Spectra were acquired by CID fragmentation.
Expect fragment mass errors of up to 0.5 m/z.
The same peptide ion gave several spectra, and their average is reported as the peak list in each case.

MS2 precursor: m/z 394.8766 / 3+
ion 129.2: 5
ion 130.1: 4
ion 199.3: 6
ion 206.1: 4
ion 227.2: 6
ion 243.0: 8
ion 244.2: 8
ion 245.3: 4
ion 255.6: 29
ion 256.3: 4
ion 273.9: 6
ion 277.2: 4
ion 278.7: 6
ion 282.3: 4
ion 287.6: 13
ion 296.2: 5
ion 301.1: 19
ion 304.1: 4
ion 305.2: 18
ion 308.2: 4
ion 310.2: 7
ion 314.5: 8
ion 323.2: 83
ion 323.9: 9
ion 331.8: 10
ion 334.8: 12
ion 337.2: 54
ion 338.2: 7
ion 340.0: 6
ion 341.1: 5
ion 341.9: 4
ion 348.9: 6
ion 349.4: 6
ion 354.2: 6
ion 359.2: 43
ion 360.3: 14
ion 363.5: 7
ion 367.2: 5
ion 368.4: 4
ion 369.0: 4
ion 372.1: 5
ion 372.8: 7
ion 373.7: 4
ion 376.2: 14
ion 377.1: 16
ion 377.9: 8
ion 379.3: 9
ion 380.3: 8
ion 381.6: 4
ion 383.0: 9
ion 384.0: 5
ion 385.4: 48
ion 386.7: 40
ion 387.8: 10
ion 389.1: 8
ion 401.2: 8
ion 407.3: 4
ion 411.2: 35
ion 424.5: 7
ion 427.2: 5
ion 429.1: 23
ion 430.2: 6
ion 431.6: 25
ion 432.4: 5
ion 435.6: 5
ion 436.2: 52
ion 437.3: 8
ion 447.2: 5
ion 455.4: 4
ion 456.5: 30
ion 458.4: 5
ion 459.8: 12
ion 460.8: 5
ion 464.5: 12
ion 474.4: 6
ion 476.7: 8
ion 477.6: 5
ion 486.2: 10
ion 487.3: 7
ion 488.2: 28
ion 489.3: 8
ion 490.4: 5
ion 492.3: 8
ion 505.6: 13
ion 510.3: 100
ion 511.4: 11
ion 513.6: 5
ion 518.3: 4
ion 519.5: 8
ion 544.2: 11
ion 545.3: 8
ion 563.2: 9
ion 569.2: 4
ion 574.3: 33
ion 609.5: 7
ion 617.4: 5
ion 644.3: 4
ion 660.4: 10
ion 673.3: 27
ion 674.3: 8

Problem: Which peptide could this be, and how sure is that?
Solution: KDGSWVVTYK
Estimated confidence: 99%

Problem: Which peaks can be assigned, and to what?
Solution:
- y4(2+), 255.6
- b5(2+), 287.6
- b3, 301.1
- y5(2+), 305.2
- y2, 310.2
- b6(2+), 337.2
- b7(2+), 386.7
- y3, 411.2
- y4-H2O, 492.3
- y4, 510.3
- y4 M+1, 511.4
- b5, 574.3
- b6, 673.3
- b6 M+1, 674.3

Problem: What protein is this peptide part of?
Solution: Thiol-specific monooxygenase (fmo1, Q9HFE4), residues 144 to 153.

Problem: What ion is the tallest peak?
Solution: The m/z 510.3 peak is y4, meaning the last 4 residues (VTYK), charge 1+.

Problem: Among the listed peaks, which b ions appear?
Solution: b3, b5, b6 and b7.